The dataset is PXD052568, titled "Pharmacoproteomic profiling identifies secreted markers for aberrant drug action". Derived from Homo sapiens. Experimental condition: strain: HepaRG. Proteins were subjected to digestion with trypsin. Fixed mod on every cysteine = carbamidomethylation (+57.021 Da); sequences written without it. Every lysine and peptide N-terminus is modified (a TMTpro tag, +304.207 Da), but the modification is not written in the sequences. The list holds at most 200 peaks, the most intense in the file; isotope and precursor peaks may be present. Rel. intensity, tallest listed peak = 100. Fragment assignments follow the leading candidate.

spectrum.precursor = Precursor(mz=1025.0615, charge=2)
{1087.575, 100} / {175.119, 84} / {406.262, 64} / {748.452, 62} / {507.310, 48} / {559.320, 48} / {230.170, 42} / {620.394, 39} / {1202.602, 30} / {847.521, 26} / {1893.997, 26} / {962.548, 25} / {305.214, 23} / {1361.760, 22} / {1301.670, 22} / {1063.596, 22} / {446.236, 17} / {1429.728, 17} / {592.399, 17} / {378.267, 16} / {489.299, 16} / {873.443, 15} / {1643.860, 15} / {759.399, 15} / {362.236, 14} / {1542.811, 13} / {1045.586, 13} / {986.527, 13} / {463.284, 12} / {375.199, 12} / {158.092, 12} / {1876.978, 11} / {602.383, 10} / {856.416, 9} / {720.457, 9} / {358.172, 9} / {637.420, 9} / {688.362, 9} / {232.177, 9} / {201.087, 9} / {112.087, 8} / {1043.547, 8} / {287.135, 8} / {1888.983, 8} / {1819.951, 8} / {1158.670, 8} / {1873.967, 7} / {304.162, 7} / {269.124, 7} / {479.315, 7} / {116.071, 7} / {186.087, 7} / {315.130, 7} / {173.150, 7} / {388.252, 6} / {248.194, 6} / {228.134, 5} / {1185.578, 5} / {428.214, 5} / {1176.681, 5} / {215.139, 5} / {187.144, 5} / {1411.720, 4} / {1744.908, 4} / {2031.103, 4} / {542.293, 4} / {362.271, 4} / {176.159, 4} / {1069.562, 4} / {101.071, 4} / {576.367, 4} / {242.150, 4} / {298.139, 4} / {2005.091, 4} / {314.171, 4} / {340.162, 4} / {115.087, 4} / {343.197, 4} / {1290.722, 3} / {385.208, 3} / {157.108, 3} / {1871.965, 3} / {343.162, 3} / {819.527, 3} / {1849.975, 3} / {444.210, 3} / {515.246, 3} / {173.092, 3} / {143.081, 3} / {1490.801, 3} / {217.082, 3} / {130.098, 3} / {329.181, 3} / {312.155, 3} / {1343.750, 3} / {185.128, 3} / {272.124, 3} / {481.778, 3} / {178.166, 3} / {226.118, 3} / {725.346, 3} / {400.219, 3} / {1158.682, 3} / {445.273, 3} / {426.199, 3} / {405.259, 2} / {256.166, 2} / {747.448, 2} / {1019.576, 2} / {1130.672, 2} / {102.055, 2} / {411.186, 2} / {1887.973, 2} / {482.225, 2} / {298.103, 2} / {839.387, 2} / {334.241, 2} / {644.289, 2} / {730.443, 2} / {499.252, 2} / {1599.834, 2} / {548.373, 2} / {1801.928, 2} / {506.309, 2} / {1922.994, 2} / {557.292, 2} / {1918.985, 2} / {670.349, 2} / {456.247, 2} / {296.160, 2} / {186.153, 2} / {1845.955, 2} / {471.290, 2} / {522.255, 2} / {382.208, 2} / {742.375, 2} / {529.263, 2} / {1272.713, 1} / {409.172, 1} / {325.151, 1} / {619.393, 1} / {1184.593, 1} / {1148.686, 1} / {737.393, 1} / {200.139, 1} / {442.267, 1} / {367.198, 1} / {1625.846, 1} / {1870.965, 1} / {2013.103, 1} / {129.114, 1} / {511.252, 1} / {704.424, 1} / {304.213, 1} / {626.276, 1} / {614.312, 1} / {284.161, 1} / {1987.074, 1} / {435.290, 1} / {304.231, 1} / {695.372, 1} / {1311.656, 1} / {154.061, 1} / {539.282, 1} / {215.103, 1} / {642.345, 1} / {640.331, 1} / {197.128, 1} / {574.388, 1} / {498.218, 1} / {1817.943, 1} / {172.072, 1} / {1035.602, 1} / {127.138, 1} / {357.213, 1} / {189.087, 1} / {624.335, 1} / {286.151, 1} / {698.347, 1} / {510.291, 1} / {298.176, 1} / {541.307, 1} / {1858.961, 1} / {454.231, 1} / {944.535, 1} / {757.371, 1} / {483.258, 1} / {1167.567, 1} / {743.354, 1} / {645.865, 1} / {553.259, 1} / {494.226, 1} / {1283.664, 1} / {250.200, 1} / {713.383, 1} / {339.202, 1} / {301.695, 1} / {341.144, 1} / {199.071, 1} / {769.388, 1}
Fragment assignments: 175.119 = y1 +R | 304.162 = y2 +E | 375.199 = y3 +A | 446.236 = y4 +A | 559.320 = y5 +L | 688.362 = y6 +E | 759.399 = y7 +A | 873.443 = y8 +N | 986.527 = y9 +L | 1087.575 = y10 +T | 1202.602 = y11 +D | 1301.670 = y12 +V | 1429.728 = y13 +Q | 1542.811 = y14 +L | 1643.860 = y15 +T | 406.262 = b1 +T | 507.310 = b2 +T | 620.394 = b3 +L | 748.452 = b4 +Q | 847.521 = b5 +V | 962.548 = b6 +D | 1063.596 = b7 +T | 1176.681 = b8 +L | 1290.722 = b9 +N | 1361.760 = b10 +A | 1490.801 = b11 +E | 157.108 = y1-H2O | 158.092 = y1-NH3 | 286.151 = y2-H2O | 287.135 = y2-NH3 | 358.172 = y3-NH3 | 541.307 = y5-H2O | 542.293 = y5-NH3 | 670.349 = y6-H2O | 742.375 = y7-NH3 | 856.416 = y8-NH3 | 1069.562 = y10-H2O | 1184.593 = y11-H2O | 1185.578 = y11-NH3 | 1283.664 = y12-H2O | 1411.720 = y13-H2O | 1625.846 = y15-H2O | 489.299 = b2-H2O | 602.383 = b3-H2O | 730.443 = b4-H2O | 944.535 = b6-H2O | 1045.586 = b7-H2O | 1158.670 = b8-H2O | 1272.713 = b9-H2O | 1343.750 = b10-H2O | 378.267 = a1 | 479.315 = a2 | 592.399 = a3 | 720.457 = a4 | 819.527 = a5 | 1035.602 = a7 | 1148.686 = a8 | 115.087 = int AA-CO | 143.081 = int AA | 173.092 = int AE-CO | 185.128 = int LA | 186.087 = int NA | 187.144 = int TL-CO | 189.087 = int DT-CO | 197.128 = int TL-H2O | 199.071 = int DT-H2O | 200.139 = int QV-CO | 201.087 = int AE | 215.103 = int VD | 215.139 = int TL | 217.082 = int DT | 228.134 = int QV | 242.150 = int LQ | 256.166 = int LAA | 272.124 = int AAE | 296.160 = int AEL-H2O | 314.171 = int AEL | 315.130 = int NAE | 329.181 = int TLN | 343.162 = int QVD | 343.197 = int TLQ | 385.208 = int AELA | 400.219 = int TLNA | 428.214 = int LNAE | 442.267 = int TLQV | 444.210 = int QVDT | 456.247 = int LQVD | 101.071 = immonium Q | 102.055 = immonium E | 112.087 = immonium R-NH3 | 129.114 = immonium R | 305.214 = tag ion | 127.138 = tag reporter
Proposed peptide: TTLQVDTLNAELAAER
How sure: confident, 99%
Mods: only the fixed ones; Calculated mass: 2048.1074 Da; Precursor mass error: +0.5 ppm; Share of listed intensity explained: 75%; Cleavages seen: 15 of 15; Organism: Homo sapiens; Observed mass: 2048.108 Da; Order not fixed by the main ion series: none